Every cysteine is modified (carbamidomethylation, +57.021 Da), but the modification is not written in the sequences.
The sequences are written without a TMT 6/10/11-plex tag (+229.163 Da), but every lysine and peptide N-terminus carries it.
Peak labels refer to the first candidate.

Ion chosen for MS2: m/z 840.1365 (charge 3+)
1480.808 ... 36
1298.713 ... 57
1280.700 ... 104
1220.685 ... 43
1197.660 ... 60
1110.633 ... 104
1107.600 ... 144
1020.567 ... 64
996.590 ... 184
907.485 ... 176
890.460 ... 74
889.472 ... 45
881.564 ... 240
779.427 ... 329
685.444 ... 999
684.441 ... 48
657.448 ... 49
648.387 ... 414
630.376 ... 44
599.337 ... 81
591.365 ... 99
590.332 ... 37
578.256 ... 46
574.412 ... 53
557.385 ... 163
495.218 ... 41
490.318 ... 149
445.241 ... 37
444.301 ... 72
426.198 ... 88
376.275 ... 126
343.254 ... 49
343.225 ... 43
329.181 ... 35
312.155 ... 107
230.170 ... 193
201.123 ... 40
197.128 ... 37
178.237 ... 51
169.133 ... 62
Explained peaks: [(169.133, "int(PV-CO)"), (197.128, "int(PV)"), (201.123, "int(IS)"), (230.170, "cleaved tag"), (312.155, "int(PVD)"), (329.181, "int(SLQ)"), (343.254, "b1"), (376.275, "y1"), (426.198, "int(PVDN)"), (444.301, "b2"), (445.241, "y6-H2O^2"), (490.318, "y2"), (557.385, "b3"), (591.365, "y3"), (630.376, "y4-H2O"), (648.387, "y4"), (657.448, "a4"), (685.444, "b4"), (779.427, "y5"), (881.564, "b6"), (889.472, "y6-H2O"), (890.460, "y6-NH3"), (907.485, "y6"), (996.590, "b7"), (1020.567, "y7"), (1107.600, "y8"), (1110.633, "b8"), (1197.660, "b9"), (1220.685, "y9"), (1280.700, "b10-H2O"), (1298.713, "b10"), (1480.808, "b12-H2O")]
Candidate sequences:
#1 LTLQPVDNSTISLQMGTNK 0.99
Modified residues: only the fixed ones | Precursor mass error: -0.1 ppm | Share of listed intensity explained: 92% | Bond coverage: 17 of 18 | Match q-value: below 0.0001 | Protein match: Calponin (CNN3, A0ABI7Y7Y3) | Neutral mass: 2517.388 Da

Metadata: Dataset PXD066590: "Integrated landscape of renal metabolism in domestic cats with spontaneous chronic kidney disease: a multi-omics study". Taxon: Felis catus. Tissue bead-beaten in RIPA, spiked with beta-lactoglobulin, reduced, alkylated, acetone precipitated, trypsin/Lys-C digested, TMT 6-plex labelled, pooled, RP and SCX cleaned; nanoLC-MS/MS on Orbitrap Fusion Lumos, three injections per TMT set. Recorded for this sample: material: kidney medulla. Proteins were proteolysed with trypsin. The spectra were recorded on Orbitrap Fusion Lumos.